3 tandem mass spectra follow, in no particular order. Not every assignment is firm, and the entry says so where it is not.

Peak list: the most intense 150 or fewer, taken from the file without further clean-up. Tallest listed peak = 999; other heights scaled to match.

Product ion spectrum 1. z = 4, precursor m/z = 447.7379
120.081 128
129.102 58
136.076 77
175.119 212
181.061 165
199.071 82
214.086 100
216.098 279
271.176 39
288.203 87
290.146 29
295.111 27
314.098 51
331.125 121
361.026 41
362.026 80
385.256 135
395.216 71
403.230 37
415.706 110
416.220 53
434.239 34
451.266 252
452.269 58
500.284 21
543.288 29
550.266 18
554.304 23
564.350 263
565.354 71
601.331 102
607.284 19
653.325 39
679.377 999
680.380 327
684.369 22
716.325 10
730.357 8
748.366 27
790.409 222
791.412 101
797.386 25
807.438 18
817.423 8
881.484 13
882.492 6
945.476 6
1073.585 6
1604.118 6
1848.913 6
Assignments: y1 at 175.119; y2 at 290.146; y3 at 403.230; y5-CH4SO at 543.288; y4 at 550.266; y5 at 607.284; y7 at 817.423
Top candidate: QLLTGNTDKPIGM(ox)IDR (prob. 90%)

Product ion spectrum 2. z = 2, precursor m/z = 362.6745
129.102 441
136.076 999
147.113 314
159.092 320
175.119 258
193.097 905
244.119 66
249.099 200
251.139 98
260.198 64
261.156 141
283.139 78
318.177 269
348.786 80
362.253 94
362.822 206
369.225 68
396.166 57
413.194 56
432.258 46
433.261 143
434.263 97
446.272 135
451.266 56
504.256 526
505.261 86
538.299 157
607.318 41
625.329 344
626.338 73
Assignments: none
Top candidate: unassigned

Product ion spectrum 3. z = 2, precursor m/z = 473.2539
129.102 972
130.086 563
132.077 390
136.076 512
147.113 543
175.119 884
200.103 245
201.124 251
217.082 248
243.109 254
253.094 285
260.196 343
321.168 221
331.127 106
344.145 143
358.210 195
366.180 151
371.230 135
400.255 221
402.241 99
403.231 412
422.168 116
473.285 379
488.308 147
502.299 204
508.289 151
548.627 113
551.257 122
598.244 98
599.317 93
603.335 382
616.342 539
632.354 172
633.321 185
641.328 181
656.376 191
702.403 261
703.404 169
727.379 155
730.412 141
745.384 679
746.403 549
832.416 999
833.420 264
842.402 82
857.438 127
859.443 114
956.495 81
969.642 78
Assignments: y1 at 175.119; b2 at 201.124; int SEN at 331.127; y3 at 403.231; y4 at 502.299; y5-NH3 at 599.317; y5 at 616.342; y6-H2O at 727.379; y6 at 745.384; y7 at 832.416; y7 13C at 833.420
Top candidate: LSENVIDR (prob. 98%)

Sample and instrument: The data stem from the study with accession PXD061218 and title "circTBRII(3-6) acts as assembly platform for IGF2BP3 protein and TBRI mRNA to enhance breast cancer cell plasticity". The sample derives from Homo sapiens. Recorded for this sample: strain: MDA-MB-231; material: cell lysate; extract: RNA pull-down with biotinylated antisense probe, on-bead tryptic digest. Protease used: trypsin. How were the spectra acquired? On Orbitrap Exploris 480, using HCD.